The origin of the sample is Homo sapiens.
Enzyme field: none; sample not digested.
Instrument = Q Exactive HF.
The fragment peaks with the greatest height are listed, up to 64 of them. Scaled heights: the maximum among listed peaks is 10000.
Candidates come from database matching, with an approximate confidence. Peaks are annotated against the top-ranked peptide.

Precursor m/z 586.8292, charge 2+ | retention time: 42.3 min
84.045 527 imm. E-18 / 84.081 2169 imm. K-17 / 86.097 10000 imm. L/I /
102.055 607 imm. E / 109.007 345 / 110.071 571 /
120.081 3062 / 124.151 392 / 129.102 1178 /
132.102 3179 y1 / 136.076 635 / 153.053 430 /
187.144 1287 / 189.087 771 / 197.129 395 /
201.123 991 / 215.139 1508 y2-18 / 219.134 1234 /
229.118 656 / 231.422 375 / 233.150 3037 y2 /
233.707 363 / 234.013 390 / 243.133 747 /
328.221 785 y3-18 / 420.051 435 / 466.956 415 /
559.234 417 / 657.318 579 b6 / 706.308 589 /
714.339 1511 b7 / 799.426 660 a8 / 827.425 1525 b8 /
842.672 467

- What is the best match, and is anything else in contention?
  KEDNGIGILTL
Probability: 0.99

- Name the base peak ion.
  That peak, m/z 86.097, is imm. L/I: the immonium ion of leucine or isoleucine.